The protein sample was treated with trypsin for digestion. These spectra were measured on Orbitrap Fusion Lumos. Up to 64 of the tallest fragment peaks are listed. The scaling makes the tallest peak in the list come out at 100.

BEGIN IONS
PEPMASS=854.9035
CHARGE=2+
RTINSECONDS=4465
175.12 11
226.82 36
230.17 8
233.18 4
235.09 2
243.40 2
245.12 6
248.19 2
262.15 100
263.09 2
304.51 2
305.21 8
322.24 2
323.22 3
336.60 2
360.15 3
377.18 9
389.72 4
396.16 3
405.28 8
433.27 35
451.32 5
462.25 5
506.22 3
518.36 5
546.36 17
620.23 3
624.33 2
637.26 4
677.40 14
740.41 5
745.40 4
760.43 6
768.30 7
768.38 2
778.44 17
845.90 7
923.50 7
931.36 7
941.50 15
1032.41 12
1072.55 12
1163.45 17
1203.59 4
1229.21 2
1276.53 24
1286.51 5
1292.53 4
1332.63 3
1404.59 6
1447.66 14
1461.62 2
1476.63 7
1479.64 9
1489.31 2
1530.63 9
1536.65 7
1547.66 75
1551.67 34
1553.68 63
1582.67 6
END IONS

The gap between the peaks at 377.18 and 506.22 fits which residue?
Gap: 129.04 | Match: glutamate (E) | Residue mass: 129.04

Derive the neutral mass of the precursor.
Using (m/z − 1.00728) × 2, the mass is 1707.792 Da.

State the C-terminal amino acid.
R, arginine.

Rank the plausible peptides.
(tmtpro)-QLMTYMMEDSR
ID confidence: almost certain

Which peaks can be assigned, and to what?
175.12: y1, 235.09: int. MM-CO, 245.12: y2-NH3, 262.15: y2, 263.09: int. MM, 305.21: tag ion, 360.15: y3-NH3, 377.18: y3, 396.16: int. MTY, 405.28: a1, 433.27: b1, 506.22: y4, 518.36: a2, 546.36: b2, 620.23: y5-NH3, 637.26: y5, 677.40: b3, 760.43: b4-H2O, 768.30: y6, 778.44: b4, 845.90: prec-H2O++, 923.50: b5-H2O, 931.36: y7, 941.50: b5, 1032.41: y8, 1072.55: b6, 1163.45: y9, 1203.59: b7, 1276.53: y10, 1332.63: b8, 1447.66: b9

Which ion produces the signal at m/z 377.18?
The peak at m/z 377.18 is the ion y3, which here means the last 3 residues (DSR), charge 1+.

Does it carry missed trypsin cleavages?
There are none.

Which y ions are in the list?
y1, y2, y3, y4, y5, y6, y7, y8, y9 and y10.

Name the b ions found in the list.
b1, b2, b3, b4, b5, b6, b7, b8 and b9.